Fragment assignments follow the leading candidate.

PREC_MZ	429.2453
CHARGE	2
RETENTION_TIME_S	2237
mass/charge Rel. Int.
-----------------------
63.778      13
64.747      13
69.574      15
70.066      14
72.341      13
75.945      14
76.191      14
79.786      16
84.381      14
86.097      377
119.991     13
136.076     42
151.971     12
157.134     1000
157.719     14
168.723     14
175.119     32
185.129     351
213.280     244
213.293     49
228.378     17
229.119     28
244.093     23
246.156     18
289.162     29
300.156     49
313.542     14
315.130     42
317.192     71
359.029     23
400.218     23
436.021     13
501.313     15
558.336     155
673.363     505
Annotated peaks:
immonium L/I	86.097
a_2	157.134
y_1	175.119
b_2	185.129
internal ID	229.119
internal DGA	244.093
y_2	246.156
b_3	300.156
y_3	317.192
y_5	501.313
y_6	558.336
y_7	673.363
Proposed peptide: AIDGALAAR 99%
Modifications: none | Calculated monoisotopic mass: 856.4767 Da | Backbone bonds with an ion: 6 of 8 | From protein: Multifunctional fusion protein (CNAG_05602, J9W469) | Protein positions: 87-95 | Observed mass: 856.476 Da

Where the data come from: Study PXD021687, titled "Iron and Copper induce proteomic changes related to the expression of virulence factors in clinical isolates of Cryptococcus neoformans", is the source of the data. In terms of species, the sample is from Cryptococcus neoformans VNI. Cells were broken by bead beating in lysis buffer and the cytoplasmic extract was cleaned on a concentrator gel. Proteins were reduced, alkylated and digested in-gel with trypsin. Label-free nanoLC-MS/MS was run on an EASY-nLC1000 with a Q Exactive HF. Conditions of this sample: strain: clinical isolate 2807 (VNI); material: cytoplasmic protein extract of yeast cells; medium: minimal medium. Protease: trypsin. The measurements were made on Q Exactive HF.